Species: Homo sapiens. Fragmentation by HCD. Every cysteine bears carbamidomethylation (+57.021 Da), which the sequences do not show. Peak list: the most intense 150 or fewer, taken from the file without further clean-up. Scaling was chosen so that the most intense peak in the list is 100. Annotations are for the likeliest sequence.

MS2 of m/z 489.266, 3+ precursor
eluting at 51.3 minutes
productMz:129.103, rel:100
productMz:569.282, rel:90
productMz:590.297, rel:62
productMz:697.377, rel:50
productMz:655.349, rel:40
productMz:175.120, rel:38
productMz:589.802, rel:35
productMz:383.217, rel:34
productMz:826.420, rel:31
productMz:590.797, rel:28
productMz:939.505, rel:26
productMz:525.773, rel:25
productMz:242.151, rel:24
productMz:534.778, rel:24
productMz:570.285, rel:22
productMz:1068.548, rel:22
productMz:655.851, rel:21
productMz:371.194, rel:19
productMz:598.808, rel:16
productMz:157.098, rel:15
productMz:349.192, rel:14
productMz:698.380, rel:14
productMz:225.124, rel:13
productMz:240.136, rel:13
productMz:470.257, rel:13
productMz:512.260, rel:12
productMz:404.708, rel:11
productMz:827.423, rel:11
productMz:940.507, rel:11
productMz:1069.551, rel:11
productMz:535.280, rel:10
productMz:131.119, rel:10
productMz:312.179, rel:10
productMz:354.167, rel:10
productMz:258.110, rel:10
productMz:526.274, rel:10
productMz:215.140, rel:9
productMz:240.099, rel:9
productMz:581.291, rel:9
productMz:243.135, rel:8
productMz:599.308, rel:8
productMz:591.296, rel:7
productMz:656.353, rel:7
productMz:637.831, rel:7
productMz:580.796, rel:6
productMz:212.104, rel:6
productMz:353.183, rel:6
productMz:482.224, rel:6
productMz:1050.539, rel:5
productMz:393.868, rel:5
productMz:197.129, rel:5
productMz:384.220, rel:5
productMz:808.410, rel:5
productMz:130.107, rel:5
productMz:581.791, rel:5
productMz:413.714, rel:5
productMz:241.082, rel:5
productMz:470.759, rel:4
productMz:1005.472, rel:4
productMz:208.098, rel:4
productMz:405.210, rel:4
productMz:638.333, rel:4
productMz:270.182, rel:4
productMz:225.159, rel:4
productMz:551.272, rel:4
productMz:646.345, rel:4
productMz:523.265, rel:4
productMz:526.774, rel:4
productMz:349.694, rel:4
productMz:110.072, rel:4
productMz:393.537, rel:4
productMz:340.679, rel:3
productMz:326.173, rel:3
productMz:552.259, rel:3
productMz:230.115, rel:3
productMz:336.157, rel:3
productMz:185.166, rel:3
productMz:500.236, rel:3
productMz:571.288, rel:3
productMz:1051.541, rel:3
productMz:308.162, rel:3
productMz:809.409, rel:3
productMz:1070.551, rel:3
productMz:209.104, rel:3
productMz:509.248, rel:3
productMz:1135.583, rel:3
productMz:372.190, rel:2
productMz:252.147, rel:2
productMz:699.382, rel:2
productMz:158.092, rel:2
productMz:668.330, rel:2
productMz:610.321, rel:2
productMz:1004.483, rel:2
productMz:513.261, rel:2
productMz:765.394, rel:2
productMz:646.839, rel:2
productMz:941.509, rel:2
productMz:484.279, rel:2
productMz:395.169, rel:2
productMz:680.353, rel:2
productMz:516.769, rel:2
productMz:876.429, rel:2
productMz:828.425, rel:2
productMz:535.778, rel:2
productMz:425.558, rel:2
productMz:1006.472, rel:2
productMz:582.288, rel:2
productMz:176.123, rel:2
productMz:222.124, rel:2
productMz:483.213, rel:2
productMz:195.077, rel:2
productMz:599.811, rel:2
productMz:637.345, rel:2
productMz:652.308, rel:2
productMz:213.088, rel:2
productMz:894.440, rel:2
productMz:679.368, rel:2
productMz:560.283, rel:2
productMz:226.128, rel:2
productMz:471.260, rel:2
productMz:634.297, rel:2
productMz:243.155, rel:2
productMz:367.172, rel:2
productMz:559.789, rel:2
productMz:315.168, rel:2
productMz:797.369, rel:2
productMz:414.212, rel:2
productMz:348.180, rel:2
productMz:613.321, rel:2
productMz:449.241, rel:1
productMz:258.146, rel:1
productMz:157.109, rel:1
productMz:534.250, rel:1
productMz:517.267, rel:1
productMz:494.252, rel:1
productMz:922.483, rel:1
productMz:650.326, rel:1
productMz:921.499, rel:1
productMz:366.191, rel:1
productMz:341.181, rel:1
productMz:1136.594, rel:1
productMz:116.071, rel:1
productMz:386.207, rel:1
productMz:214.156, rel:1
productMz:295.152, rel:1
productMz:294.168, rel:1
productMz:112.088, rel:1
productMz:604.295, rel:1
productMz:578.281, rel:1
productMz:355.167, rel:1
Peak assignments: 175.120 y1, 312.179 y2, 383.217 y3, 512.260 y4, 569.282 y5, 697.377 y6, 349.192 y6^2, 826.420 y7, 413.714 y7^2, 939.505 y8, 470.257 y8^2, 1068.548 y9, 534.778 y9^2, 598.808 y10^2, 655.349 y11^2, 157.098 b2, 270.182 b3, 646.345 b12^2, 157.109 y1-18, 158.092 y1-17, 294.168 y2-18, 295.152 y2-17, 366.191 y3-17, 494.252 y4-18, 551.272 y5-18, 552.259 y5-17, 679.368 y6-18, 680.353 y6-17, 340.679 y6-17^2, 808.410 y7-18, 404.708 y7-18^2, 921.499 y8-18, 922.483 y8-17, 1050.539 y9-18, 525.773 y9-18^2, 589.802 y10-18^2, 590.297 y10-17^2, 646.839 y11-17^2, 637.831 b12-17^2, 129.103 a2, 209.104 internal AH, 214.156 internal IQ-28, 215.140 internal EL-28, 225.124 internal EL-18, 230.115 internal QE-28, 240.099 internal QE-18, 240.136 internal EK-18, 242.151 internal IQ, 243.135 internal EL, 258.110 internal QE, 258.146 internal EK, 315.168 internal EKG, 353.183 internal IQE-18, 371.194 internal IQE, 386.207 internal KGEA, 395.169 internal GEAH, 484.279 internal IQEL, 500.236 internal QELE, 110.072 immonium H, 112.088 immonium R-17, 130.107 a2+i, 176.123 y1+i, 226.128 internal EL-18+i, 243.155 internal IQ+i, 341.181 y6-17^2+i, 349.694 y6^2+i, 384.220 y3+i, 405.210 y7-18^2+i, 414.212 y7^2+i, 470.759 y8^2+i, 471.260 y8^2+2i, 513.261 y4+i, 526.274 y9-18^2+i, 526.774 y9-18^2+2i, 535.280 y9^2+i, 535.778 y9^2+2i, 570.285 y5+i, 571.288 y5+2i, 590.797 y10-17^2+i, 591.296 y10-17^2+2i, 599.308 y10^2+i, 599.811 y10^2+2i, 638.333 b12-17^2+i, 655.851 y11^2+i, 656.353 y11^2+2i, 698.380 y6+i, 699.382 y6+2i, 809.409 y7-18+i, 827.423 y7+i, 828.425 y7+2i, 940.507 y8+i, 941.509 y8+2i, 1051.541 y9-18+i, 1069.551 y9+i, 1070.551 y9+2i
Top hit: GVIQELEKGEAHR (confident)
PTMs: none
Protein: Inhibitory synaptic factor 2A (INSYN2A, Q6ZSG2)
Protein positions: 381-393
Protein's organism: Homo sapiens
Measured neutral mass: 1464.776 Da